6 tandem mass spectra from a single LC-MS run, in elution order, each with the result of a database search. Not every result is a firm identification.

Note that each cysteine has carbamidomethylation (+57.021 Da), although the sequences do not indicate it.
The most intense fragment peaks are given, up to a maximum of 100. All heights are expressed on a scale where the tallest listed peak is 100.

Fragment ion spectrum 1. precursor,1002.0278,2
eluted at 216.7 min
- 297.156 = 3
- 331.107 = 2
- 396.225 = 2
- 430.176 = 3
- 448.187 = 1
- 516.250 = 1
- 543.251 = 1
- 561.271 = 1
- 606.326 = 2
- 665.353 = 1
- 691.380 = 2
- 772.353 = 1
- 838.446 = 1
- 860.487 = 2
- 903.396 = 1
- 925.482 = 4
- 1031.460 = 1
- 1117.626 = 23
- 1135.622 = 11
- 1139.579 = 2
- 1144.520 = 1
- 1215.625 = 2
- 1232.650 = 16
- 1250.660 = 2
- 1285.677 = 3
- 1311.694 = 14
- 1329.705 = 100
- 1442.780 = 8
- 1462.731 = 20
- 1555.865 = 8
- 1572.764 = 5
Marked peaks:
m/z 860.49: y8
m/z 1117.63: y11 +GTV
m/z 1232.65: y12 +N[Deamidated]
m/z 1329.71: y13 +P
m/z 665.35: y13^2
m/z 1442.78: y14 +L
m/z 1555.87: y15 +L
m/z 448.19: b4
m/z 561.27: b5 +L
m/z 1215.63: y12-NH3
m/z 1311.69: y13-H2O
m/z 331.11: b3-H2O
m/z 430.18: b4-H2O
Interpretation: CTSVLLPN[Deamidated]GTVTALTEGIR [0.90]
Formula: C85H147N23O30S
Error: +0.3 ppm
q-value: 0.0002
Observed mass: 2002.041 Da
Residues whose order the peaks leave open: C1-V4, G9-V11, T12-R19

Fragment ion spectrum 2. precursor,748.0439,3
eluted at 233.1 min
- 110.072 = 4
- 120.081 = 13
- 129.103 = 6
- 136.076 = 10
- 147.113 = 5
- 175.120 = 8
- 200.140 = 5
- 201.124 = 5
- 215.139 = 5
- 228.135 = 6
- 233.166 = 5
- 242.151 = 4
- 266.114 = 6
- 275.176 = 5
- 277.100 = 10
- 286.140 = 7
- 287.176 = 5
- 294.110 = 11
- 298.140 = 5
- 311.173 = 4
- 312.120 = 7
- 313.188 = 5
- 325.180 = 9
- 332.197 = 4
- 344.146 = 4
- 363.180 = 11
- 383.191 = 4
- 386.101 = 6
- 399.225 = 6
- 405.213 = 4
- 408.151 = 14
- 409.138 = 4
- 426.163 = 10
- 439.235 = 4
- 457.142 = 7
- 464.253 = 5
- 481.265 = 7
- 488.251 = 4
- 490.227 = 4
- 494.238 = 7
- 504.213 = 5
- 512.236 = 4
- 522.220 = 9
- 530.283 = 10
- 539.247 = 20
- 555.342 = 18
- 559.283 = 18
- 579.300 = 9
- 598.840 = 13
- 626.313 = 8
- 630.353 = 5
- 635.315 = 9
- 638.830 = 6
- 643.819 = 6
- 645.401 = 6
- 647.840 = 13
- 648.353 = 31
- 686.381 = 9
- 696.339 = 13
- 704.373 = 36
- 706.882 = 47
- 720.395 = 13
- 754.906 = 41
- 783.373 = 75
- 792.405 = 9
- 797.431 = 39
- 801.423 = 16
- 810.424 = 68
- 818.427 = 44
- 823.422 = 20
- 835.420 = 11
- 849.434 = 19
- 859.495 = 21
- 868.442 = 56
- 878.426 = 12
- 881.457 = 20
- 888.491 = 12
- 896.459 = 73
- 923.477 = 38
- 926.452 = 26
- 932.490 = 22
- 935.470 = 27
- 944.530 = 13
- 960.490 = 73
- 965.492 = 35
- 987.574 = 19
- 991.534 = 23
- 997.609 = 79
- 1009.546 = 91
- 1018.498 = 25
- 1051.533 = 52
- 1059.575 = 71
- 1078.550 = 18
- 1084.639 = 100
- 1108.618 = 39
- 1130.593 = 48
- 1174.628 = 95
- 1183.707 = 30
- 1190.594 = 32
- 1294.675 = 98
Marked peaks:
m/z 147.11: y1 +K
m/z 559.28: y5
m/z 696.34: y6 +H
m/z 783.37: y7 +S
m/z 896.46: y8 +L
m/z 1009.55: y9 +L
m/z 1108.62: y10 +V
m/z 1294.68: y12 +GE
m/z 647.84: y12^2
m/z 754.91: y14^2 +TL
m/z 129.10: y1-H2O
m/z 991.53: y9-H2O
m/z 638.83: y12-H2O^2
m/z 810.42: y15-NH3^2
m/z 286.14: internal GEV
m/z 399.23: internal LGEV
m/z 110.07: imm. H
Interpretation: M[Oxidation]QTDLQTLGEVLLSHSSTHK at M+1 [0.65] / M[Oxidation]Q[Deamidated]TDLQTLGEVLLSHSSTHK [0.15] / M[Oxidation]QTDLQ[Deamidated]TLGEVLLSHSSTHK [0.15]
The 1 Da shift has two readings: isotope or deamidation.
Observed mass: 2241.110 Da (M+1 peak)

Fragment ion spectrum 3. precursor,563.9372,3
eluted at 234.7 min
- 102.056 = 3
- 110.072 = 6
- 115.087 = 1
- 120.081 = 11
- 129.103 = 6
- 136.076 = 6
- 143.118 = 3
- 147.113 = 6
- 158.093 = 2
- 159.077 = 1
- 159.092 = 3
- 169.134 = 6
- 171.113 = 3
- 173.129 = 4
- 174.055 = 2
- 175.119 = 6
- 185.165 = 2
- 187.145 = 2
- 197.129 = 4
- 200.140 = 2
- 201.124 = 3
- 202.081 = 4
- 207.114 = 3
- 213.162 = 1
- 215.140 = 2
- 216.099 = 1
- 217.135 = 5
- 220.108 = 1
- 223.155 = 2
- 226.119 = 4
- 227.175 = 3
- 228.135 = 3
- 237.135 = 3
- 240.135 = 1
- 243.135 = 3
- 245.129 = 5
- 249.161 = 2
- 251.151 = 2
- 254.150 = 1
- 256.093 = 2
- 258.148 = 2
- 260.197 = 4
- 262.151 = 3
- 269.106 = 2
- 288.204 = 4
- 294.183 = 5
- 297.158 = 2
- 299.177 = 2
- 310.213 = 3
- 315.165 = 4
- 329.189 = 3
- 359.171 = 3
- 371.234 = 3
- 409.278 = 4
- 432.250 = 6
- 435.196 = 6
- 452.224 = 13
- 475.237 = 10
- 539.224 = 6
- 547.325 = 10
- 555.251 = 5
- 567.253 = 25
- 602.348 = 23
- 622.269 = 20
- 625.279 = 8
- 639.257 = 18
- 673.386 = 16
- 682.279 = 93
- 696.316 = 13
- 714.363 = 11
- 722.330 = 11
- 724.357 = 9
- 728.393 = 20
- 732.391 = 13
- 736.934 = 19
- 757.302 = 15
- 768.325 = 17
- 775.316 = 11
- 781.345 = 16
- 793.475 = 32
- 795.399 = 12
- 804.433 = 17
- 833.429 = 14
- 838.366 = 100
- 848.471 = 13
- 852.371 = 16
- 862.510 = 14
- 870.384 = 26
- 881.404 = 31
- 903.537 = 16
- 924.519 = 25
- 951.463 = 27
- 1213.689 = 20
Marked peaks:
m/z 175.12: y1 +R
m/z 262.15: y2 +S
m/z 452.22: y3 +W[Trp->Kynurenin]
m/z 567.25: y4 +D
m/z 682.28: y5 +D
m/z 781.35: y6 +V
m/z 838.37: y7 +G
m/z 951.46: y8 +L
m/z 539.22: b4
m/z 158.09: y1-NH3
m/z 435.20: y3-NH3
m/z 475.24: b4-CH4SO
m/z 622.27: b5-H2O
m/z 120.08: imm. F
m/z 159.09: imm. W
Interpretation: M[Oxidation]PFFTVLGVDDW[Trp->Kynurenin]SR [0.85] / something unlisted [0.15]
Formula: C77H112N18O23S
Error: +1.7 ppm
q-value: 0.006
Observed mass: 1688.790 Da
Residues whose order the peaks leave open: M1-F4, T5-V6

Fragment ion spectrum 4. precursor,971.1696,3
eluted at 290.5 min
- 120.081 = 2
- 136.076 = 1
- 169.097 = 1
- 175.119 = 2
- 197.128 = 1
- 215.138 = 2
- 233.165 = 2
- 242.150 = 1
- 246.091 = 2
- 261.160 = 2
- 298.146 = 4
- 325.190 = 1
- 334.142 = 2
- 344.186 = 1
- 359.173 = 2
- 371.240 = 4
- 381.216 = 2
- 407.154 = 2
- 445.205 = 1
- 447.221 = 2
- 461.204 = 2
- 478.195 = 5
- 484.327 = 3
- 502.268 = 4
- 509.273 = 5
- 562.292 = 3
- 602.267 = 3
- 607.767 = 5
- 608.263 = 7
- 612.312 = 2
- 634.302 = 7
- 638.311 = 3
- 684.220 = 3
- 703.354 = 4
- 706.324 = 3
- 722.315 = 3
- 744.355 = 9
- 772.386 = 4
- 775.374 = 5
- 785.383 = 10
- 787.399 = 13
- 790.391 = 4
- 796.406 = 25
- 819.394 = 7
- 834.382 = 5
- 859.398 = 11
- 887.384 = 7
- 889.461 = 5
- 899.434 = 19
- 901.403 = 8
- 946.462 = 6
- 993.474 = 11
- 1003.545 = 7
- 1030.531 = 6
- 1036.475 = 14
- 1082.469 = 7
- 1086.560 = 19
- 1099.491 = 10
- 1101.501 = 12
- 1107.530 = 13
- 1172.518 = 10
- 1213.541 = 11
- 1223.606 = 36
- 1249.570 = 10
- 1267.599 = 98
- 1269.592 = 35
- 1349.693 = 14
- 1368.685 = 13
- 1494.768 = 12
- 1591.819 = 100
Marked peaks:
m/z 175.12: y1 +R
m/z 785.38: y7
m/z 1086.56: y10 +STL
m/z 1223.61: y11 +H
m/z 612.31: y11^2
m/z 1494.77: y14 +ATV
m/z 1591.82: y15 +P
m/z 796.41: y15^2
m/z 261.16: b2 +LF
m/z 447.22: b4 +AD
m/z 1368.69: b26^2
m/z 703.35: y13-H2O^2
m/z 787.40: y15-H2O^2
m/z 233.17: a2
m/z 334.14: internal FAD
m/z 461.20: internal DMTL
m/z 120.08: imm. F
Interpretation: LFADMTLTELALPATVHSTLNDVNAPR at M+1 [0.85] / something unlisted [0.15]
Formula: C128H208N34O41S
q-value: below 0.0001
Observed mass: 2910.487 Da (M+1 peak)
Residues whose order the peaks leave open: L1-F2, A3-D4, M5-L12, A14-V16, S18-L20, N21-P26

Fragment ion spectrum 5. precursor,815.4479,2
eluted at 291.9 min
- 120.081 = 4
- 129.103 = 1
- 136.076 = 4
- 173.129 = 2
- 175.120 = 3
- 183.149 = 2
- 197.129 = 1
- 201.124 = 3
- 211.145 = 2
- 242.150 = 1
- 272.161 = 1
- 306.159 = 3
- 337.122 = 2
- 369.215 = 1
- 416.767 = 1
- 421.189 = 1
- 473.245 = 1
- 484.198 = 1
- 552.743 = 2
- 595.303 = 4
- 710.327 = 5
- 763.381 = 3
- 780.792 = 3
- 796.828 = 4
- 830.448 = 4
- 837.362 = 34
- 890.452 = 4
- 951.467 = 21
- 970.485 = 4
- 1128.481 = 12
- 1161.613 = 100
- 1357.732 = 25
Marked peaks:
m/z 175.12: y1 +R
m/z 595.30: y4 +LCF
m/z 710.33: y5 +D
m/z 951.47: y7 +LQ
m/z 1161.61: y9 +PL
m/z 1357.73: y11 +PV
m/z 201.12: b2 +SL
m/z 272.16: b3 +A
m/z 369.22: b4 +P
m/z 173.13: a2
m/z 183.15: internal PL-CO
m/z 197.13: internal PV
m/z 211.15: internal PL
m/z 242.15: internal LQ
m/z 421.19: internal LCF
m/z 120.08: imm. F
Interpretation: SLAPVPLLQDLCFR at M+1 [0.99]
Formula: C74H121N19O20S
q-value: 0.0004
Observed mass: 1628.881 Da (M+1 peak)
Residues whose order the peaks leave open: S1-L2, P6-L7, L8-Q9, L11-F13

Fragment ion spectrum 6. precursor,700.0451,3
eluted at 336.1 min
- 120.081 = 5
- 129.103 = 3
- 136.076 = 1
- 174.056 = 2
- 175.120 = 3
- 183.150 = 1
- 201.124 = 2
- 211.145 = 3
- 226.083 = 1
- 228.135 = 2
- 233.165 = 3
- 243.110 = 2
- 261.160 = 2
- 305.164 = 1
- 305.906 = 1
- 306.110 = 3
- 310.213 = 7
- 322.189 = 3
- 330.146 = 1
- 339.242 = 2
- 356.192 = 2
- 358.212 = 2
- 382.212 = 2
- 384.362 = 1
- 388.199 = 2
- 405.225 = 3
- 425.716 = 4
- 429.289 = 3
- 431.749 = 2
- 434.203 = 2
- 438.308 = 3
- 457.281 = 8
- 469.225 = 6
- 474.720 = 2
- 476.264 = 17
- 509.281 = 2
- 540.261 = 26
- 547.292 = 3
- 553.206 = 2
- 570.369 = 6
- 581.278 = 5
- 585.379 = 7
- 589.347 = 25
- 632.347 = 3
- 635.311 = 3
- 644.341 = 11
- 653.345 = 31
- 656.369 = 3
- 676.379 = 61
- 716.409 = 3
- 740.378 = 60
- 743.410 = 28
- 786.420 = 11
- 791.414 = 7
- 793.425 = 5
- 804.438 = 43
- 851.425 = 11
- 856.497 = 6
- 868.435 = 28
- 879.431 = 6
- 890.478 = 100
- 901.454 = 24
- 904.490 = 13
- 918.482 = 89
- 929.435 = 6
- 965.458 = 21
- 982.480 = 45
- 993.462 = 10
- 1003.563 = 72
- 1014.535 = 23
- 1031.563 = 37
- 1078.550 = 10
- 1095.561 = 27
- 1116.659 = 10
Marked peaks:
m/z 175.12: y1 +R
m/z 322.19: y2 +F
m/z 469.23: y3 +M[Oxidation]
m/z 540.26: y4 +A
m/z 653.35: y5 +L
m/z 740.38: y6 +S
m/z 868.44: y7 +Q
m/z 982.48: y8 +N
m/z 1095.56: y9 +L
m/z 306.11: b2 +SW[Dioxidation]
m/z 434.20: b3 +K
m/z 644.34: b5 +PL
m/z 743.41: b6 +V
m/z 890.48: b7 +F
m/z 1003.56: b8 +I
m/z 305.16: y2-NH3
m/z 405.23: y3-CH4SO
m/z 476.26: y4-CH4SO
m/z 589.35: y5-CH4SO
m/z 676.38: y6-CH4SO
m/z 804.44: y7-CH4SO
m/z 425.72: y7-H2O^2
m/z 918.48: y8-CH4SO
m/z 965.46: y8-NH3
m/z 1031.56: y9-CH4SO
m/z 183.15: internal PL-CO
m/z 201.12: internal SL
m/z 211.15: internal PL
m/z 228.14: internal LN
m/z 233.17: internal FI-CO
m/z 243.11: internal NQ
m/z 261.16: internal FI
m/z 310.21: internal PLV
m/z 339.24: internal KPL
m/z 356.19: internal LNQ
m/z 438.31: internal KPLV
m/z 457.28: internal PLVF
m/z 570.37: internal PLVFI
m/z 120.08: imm. F
Interpretation: SW[Dioxidation]KPLVFILNQSLAM[Oxidation]FR [0.90]
Formula: C98H152N24O25S
Error: +2.5 ppm
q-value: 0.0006
Observed mass: 2097.113 Da
Residues whose order the peaks leave open: S1-W2, P4-L5

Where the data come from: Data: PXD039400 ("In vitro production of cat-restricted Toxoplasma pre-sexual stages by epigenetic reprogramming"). Species listed for the study: Homo sapiens and Toxoplasma gondii RH. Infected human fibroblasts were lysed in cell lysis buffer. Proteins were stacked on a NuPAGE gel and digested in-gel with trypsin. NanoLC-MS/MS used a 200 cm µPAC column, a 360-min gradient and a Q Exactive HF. Experimental condition: strain: RH AP2XII-1 mAID / AP2XI-2 mAID; material: infected human foreskin fibroblast cells; genotype: AP2XII-1 and AP2XI-2 conditional double knockdown (auxin-inducible degron); treatment: indole-3-acetic acid (AP2 depletion); time: 48 h; medium: DMEM with 10% fetal bovine serum. Protein digestion was performed with trypsin. MS instrument: Q Exactive HF.